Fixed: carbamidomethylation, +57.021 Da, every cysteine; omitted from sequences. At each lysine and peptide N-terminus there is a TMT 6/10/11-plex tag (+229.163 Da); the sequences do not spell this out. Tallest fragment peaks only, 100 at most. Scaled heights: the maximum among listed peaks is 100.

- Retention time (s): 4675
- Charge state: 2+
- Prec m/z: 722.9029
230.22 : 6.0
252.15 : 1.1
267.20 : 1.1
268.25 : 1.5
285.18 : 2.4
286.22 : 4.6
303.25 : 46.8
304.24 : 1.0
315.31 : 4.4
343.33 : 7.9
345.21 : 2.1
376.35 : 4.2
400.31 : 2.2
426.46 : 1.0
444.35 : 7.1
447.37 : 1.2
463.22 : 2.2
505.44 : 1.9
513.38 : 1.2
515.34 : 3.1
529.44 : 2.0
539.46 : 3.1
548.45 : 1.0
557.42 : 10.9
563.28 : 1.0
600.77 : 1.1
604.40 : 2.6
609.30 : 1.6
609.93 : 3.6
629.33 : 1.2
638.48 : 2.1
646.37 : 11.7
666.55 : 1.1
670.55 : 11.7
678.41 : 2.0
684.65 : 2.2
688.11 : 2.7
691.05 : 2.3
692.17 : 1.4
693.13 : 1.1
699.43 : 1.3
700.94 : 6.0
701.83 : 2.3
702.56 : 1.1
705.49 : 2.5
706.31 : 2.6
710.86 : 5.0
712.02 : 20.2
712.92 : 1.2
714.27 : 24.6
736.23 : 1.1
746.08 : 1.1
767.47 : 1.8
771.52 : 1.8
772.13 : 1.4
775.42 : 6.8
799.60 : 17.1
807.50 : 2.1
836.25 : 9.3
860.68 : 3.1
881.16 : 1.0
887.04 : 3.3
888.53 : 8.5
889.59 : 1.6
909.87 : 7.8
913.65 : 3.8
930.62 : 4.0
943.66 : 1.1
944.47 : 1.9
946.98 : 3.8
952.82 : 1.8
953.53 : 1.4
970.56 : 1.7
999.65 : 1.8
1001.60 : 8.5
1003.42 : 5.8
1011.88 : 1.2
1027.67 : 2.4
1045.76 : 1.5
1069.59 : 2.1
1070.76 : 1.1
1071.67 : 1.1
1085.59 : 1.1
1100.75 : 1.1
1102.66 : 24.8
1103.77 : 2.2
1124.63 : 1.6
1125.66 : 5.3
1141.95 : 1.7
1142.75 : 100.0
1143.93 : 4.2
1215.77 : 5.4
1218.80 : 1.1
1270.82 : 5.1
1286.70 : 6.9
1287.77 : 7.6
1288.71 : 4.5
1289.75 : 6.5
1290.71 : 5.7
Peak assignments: y2-H2O = 285.18, y2-NH3 = 286.22, y2 = 303.25, a1 = 315.31, b1 = 343.33, y3-H2O = 400.31, b2 = 444.35, y4-NH3 = 515.34, a3 = 529.44, b3-H2O = 539.46, b3 = 557.42, y5 = 646.37, b4 = 670.55, precursor-H2O^2+ = 714.27, y6 = 775.42, b5 = 799.60, y7 = 888.53, y7 iso1 = 889.59, b6 = 913.65, y8 = 1001.60, b7 = 1027.67, y9 = 1102.66, y9 iso1 = 1103.77, b8-NH3 = 1125.66, b8 = 1142.75, b8 iso1 = 1143.93, b9 = 1270.82
Candidate: ITLLENNDQR - confident, 99%
Modified residues: only the fixed ones | Monoisotopic mass: 1443.7884 Da | Matched intensity: 62% | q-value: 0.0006 | Residues the ladder does not order: none

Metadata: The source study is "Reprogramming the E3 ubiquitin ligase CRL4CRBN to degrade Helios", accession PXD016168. The sample analysed here came from Homo sapiens. The sample was digested using trypsin. Acquired on Orbitrap Fusion Lumos with CID. Fragment m/z values are accurate only to about 0.5.